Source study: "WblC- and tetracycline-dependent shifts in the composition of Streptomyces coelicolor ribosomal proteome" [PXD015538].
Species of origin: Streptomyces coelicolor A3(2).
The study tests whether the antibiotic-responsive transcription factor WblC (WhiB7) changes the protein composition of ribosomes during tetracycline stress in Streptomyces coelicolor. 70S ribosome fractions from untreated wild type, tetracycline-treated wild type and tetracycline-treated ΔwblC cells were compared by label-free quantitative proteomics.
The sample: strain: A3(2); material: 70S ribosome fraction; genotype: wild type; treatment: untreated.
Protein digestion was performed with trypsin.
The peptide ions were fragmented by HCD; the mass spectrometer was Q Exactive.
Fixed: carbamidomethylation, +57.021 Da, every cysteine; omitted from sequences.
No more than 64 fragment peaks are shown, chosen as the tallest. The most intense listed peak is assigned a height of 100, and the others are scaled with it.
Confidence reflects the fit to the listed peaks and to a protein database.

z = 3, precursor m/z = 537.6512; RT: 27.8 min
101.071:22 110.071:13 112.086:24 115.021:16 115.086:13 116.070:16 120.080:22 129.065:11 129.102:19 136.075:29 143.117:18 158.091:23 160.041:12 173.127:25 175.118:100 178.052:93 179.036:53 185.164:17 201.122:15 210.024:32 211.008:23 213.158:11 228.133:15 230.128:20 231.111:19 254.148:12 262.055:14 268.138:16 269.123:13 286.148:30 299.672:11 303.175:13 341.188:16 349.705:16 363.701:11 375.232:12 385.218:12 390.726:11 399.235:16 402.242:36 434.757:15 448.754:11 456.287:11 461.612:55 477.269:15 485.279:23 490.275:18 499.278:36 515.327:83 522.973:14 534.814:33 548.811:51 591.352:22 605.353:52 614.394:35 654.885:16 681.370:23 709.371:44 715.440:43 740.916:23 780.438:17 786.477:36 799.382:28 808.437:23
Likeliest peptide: LDRGRGAVATVLVQR, probability 99%
Modifications: none; Formula: C68H123N25O20; Mass error: -3.6 ppm; Matched intensity: 54%; Backbone bonds with an ion: 11 of 14; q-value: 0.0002; Protein: Translation initiation factor IF-2 (infB, Q8CJQ8); Location: 716-730; Observed mass: 1609.932 Da; Order taken from the database: L1-D2, G4-R5, G6-A7
What each peak is:
101.071 22 immonium Q
110.071 13 unassigned
112.086 24 immonium R-NH3
115.021 16 unassigned
115.086 13 unassigned
116.070 16 unassigned
120.080 22 unassigned
129.065 11 GA internal
129.102 19 unassigned
136.075 29 unassigned
143.117 18 unassigned
158.091 23 y1-NH3
160.041 12 unassigned
173.127 25 unassigned
175.118 100 y1
178.052 93 unassigned
179.036 53 unassigned
185.164 17 VL-CO internal
201.122 15 a2
210.024 32 unassigned
211.008 23 unassigned
213.158 11 VL internal
228.133 15 VQ internal
230.128 20 unassigned
231.111 19 unassigned
254.148 12 unassigned
262.055 14 unassigned
268.138 16 unassigned
269.123 13 unassigned
286.148 30 y2-NH3
299.672 11 b5++
303.175 13 y2
341.188 16 unassigned
349.705 16 unassigned
363.701 11 b7++
375.232 12 unassigned
385.218 12 b3
390.726 11 unassigned
399.235 16 unassigned
402.242 36 y3
434.757 15 unassigned
448.754 11 b9++
456.287 11 unassigned
461.612 55 y13+++
477.269 15 unassigned
485.279 23 unassigned
490.275 18 b10-H2O++
499.278 36 b10++
515.327 83 y4
522.973 14 unassigned
534.814 33 unassigned
548.811 51 b11++
591.352 22 unassigned
605.353 52 b12++
614.394 35 y5
654.885 16 b13++
681.370 23 unassigned
709.371 44 b7-NH3
715.440 43 y6
740.916 23 y14-NH3++
780.438 17 unassigned
786.477 36 y7
799.382 28 unassigned
808.437 23 b8-NH3